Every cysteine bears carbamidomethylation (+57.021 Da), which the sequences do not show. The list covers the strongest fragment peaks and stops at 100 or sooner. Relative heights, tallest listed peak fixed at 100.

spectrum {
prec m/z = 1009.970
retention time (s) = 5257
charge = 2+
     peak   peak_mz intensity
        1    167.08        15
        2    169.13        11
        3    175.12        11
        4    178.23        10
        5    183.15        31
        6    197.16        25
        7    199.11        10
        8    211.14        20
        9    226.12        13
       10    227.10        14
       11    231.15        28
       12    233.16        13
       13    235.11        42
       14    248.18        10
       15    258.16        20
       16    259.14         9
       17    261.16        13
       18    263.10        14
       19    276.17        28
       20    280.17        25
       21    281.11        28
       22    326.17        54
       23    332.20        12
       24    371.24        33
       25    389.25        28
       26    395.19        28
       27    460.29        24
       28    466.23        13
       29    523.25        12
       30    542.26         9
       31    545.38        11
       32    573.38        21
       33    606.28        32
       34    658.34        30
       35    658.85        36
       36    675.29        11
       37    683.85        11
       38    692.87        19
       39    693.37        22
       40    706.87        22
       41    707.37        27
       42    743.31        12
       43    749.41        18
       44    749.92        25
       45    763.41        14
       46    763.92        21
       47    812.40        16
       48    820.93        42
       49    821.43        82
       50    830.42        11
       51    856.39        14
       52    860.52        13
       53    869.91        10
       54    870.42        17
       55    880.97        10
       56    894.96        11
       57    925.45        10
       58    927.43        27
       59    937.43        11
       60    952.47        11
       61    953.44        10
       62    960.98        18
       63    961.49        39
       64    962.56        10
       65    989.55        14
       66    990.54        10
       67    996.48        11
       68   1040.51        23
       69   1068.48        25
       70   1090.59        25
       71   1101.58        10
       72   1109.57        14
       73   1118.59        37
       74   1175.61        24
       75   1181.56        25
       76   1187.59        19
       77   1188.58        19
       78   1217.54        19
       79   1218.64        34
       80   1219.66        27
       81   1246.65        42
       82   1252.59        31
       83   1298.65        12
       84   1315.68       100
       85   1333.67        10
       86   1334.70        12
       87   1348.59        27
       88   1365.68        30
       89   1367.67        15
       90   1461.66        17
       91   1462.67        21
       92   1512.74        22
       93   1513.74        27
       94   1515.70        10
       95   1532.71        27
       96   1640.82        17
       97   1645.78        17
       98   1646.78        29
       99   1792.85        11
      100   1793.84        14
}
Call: KFLALMREEGAS[Phospho]PLDFD [very high]
PTMs: phosphorylation on S12
Molecular formula: C87H136N21O30PS
Theoretical neutral mass: 2017.9220 Da
Matched intensity: 53%
Species: Mus musculus
Order taken from the database: K1-F2, M6-R7, P13-L14, F16-D17
Fragment ions: 248.18: a2; 258.16: b2-H2O; 259.14: b2-NH3; 263.10: y2-H2O; 276.17: b2; 281.11: y2; 326.17: int PLD; 332.20: int FLA; 371.24: b3-H2O; 389.25: b3; 460.29: b4; 545.38: a5; 573.38: b5; 606.28: y5; 658.34: b12-H3PO4^2; 658.85: b12-H3PO4^2 M+1; 675.29: y6-H3PO4; 706.87: b13-H3PO4^2; 707.37: b13-H3PO4^2 M+1; 763.41: b14-H3PO4^2; 763.92: b14-H3PO4^2 M+1; 812.40: b14^2; 820.93: b15-H3PO4^2; 821.43: b15-H3PO4^2 M+1; 860.52: b7; 869.91: b15^2; 870.42: b15^2 M+1; 960.98: prec-H3PO4^2; 961.49: prec-H3PO4^2 M+1; 989.55: b8; 1101.58: b9-NH3; 1118.59: b9; 1175.61: b10; 1217.54: y11-H3PO4; 1246.65: b11; 1315.68: b12-H3PO4; 1348.59: y12-H3PO4; 1461.66: y13-H3PO4; 1532.71: y14-H3PO4; 1640.82: b15-H3PO4; 1645.78: y15-H3PO4; 1646.78: y15-H3PO4 M+1; 1792.85: y16-H3PO4; 1793.84: y16-H3PO4 M+1

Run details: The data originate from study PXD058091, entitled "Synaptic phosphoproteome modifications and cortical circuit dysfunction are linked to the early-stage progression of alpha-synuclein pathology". This one is from Mus musculus. Experimental condition: strain: C57; material: sensorimotor cortex homogenate; treatment: alpha-synuclein preformed fibrils; time: 3 months post-injection; extract: phosphopeptide enrichment (PolyMAC). The proteins had been digested by trypsin. Instrument = Orbitrap Fusion Lumos; fragmentation = HCD.